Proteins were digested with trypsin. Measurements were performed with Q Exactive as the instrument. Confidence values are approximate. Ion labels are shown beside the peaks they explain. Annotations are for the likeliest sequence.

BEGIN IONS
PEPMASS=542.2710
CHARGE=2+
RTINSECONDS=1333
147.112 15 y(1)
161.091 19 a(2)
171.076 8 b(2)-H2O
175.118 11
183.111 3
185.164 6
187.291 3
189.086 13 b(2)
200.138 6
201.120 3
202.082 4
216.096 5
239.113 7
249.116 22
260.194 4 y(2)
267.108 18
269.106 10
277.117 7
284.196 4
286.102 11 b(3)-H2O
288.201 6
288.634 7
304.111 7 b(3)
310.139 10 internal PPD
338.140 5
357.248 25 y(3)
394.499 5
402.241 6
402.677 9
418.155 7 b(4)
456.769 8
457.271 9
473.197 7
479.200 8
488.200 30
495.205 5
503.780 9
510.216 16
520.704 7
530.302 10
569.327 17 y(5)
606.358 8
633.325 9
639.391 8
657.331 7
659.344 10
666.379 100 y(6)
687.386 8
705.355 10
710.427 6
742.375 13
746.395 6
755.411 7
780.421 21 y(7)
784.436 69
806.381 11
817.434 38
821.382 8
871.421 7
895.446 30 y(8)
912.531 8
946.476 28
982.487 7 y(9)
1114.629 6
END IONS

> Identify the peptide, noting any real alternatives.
{"TSDNPPDPIK": "99%"}

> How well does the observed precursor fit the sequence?
Referenced to the computed m/z of 542.2695, the error is +2.8 ppm.